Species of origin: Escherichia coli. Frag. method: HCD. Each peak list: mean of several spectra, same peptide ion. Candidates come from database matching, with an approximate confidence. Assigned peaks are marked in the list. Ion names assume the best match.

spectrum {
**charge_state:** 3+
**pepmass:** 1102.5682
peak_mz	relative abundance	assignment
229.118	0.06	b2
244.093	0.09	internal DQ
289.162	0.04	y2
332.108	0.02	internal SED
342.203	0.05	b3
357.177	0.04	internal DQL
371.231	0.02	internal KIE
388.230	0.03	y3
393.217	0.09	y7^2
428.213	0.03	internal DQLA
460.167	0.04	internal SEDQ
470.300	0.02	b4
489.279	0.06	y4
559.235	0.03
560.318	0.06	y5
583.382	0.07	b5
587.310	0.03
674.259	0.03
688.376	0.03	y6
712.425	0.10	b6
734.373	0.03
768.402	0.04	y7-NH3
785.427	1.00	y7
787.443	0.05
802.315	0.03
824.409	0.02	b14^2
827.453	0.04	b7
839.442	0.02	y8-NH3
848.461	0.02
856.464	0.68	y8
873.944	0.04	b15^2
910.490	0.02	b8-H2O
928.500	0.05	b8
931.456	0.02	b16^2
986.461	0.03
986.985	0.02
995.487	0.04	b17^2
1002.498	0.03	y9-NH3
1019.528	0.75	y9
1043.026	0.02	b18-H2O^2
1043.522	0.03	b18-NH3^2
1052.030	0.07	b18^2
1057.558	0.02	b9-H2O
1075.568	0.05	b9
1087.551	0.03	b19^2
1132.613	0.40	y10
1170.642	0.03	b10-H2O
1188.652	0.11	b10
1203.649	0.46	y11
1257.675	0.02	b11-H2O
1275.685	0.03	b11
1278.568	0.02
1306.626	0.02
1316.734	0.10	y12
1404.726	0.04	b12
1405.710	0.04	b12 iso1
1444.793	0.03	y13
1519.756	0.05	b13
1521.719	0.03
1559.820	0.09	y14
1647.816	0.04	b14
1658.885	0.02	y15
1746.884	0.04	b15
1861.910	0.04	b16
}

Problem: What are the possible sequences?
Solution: DLIKIEN[Deamidated]TFLSEDQVDQLALYAPQATVNR (99%)

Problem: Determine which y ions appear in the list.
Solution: y2, y3, y4, y5, y6, y7, y8, y9, y10, y11, y12, y13, y14 and y15.

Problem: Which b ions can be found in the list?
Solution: b2, b3, b4, b5, b6, b7, b8, b9, b10, b11, b12, b13, b14, b15, b16, b17, b18 and b19.